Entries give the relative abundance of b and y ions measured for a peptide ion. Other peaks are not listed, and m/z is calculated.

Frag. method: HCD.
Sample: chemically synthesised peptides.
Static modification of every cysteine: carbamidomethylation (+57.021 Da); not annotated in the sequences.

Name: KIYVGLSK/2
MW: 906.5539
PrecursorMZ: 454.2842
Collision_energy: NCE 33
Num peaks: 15
147.113 25 y1
234.145 62 y2
242.186 9 b2
333.695 1 y6^2
347.229 14 y3
390.237 1 y7^2
404.250 65 y4
405.250 35 b3
503.319 38 y5
504.318 9 b4
561.340 5 b5
666.382 100 y6
674.424 4 b6
761.456 5 b7
779.466 42 y7

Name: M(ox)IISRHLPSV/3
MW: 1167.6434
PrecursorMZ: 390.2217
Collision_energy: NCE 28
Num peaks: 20
118.086 100 y1
205.118 38 y2
261.127 15 b2
302.171 85 y3
309.176 4 b5^2
354.711 29 y6^2
374.211 9 b3
377.705 66 b6^2
398.227 8 y7^2
415.255 5 y4
434.247 34 b7^2
454.769 22 y8^2
461.243 7 b4
482.773 9 b8^2
511.311 9 y9^2
526.289 12 b9^2
617.344 33 b5
754.403 66 b6
795.447 10 y7
867.487 21 b7

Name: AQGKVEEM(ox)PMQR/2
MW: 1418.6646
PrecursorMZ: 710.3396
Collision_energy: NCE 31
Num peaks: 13
175.119 12 y1
200.103 62 b2
257.124 17 b3
385.219 12 b4
484.288 52 b5
531.271 46 y4
582.281 38 y9^2
610.792 84 y10^2
613.330 11 b6
807.349 30 y6
936.391 100 y7
1035.460 91 y8
1220.576 38 y10

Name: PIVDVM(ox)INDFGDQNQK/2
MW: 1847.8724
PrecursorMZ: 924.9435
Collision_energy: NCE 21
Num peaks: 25
147.113 14 y1
211.144 59 b2
275.171 18 y2
310.213 66 b3
389.214 32 y3
425.239 82 b4
517.273 44 y4
524.308 84 b5
632.300 17 y5
671.343 62 b6
689.321 46 y6
784.427 74 b7
819.875 85 y14^2
836.390 62 y7
898.470 22 b8
951.417 45 y8
1013.497 49 b9
1065.460 100 y9
1160.566 25 b10
1178.544 48 y10
1325.579 73 y11
1332.614 25 b12
1424.647 30 y12
1539.674 68 y13
1638.743 25 y14